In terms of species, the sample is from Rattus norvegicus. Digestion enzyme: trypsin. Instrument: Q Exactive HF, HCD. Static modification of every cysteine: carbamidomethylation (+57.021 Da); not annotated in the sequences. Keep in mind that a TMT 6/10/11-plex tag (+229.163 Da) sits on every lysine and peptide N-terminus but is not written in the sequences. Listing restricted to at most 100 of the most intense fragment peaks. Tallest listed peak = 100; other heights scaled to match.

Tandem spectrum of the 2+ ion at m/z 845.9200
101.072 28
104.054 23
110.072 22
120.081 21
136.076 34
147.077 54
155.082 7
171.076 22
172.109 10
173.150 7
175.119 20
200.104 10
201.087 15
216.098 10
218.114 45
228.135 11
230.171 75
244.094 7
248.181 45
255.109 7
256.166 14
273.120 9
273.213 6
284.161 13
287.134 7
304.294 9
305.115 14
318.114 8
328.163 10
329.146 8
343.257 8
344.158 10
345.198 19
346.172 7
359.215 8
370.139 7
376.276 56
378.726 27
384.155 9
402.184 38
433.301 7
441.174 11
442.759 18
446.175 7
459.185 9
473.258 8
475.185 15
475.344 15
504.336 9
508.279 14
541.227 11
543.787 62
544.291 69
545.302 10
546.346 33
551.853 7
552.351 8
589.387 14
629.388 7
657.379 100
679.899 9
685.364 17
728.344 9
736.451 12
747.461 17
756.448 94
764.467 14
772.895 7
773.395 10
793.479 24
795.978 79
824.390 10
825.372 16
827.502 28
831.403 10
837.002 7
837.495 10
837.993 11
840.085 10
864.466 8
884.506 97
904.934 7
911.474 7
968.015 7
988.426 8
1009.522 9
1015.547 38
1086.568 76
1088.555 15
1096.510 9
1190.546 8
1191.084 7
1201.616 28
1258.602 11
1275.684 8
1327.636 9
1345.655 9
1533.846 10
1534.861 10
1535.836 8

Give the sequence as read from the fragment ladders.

Neutral precursor mass: 1689.825 Da, from m/z 845.9200 at charge 2+.

The y series is read from the C-terminus and starts from water plus a proton (19.018):
y1 147.077: +128.059 = Q
y2 218.114: +71.037 = A
y3 346.172: +128.058 = Q
Beyond the last y ion, up to the whole peptide (MH+): 1344.66 = a gap, not read here

b series, read from the N-terminus, beginning at a proton (1.007):
b1 359.215: +358.208 = E with the terminal +229.16
b2 473.258: +114.043 = N
b3 544.291: +71.033 = A
b4 657.379: +113.088 = L/I
b5 756.448: +99.069 = V
b6 884.506: +128.058 = Q
b7 1015.547: +131.041 = M
b8 1086.568: +71.021 = A
b ion 1345.655: +259.087 = a gap that could be C(+57.02) + V, or M + Q
How far from the last b ion to MH+ minus water? 327.17 = a gap, not read here

Result: ENALVQMA<gap 259.087>QAQ, incomplete where a mass is shown. Mass does not tell L from I, so L stands for either.

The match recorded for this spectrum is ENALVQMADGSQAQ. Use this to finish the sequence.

259.087: DGS, 259.080 by calculation
Its calculated mass is 1689.819 Da, and the precursor gives 1689.825.

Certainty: 99%
Identified fragments: Q immonium (101.072), M immonium (104.054), y1 (147.077), y2-H2O (200.104), y2-NH3 (201.087), y2 (218.114), tag ion (230.171), int(ADG) (244.094), int(GSQ-H2O) (255.109), int(GSQ) (273.120), int(SQA) (287.134), int(MAD) (318.114), y3-H2O (328.163), y3-NH3 (329.146), int(GSQA) (344.158), y3 (346.172), b1 (359.215), int(QMAD) (446.175), b2 (473.258), b3 (544.291), a4 (629.388), b4 (657.379), b5 (756.448), b6 (884.506), b7 (1015.547), b8 (1086.568), b9 (1201.616), b11-H2O (1327.636), b11 (1345.655)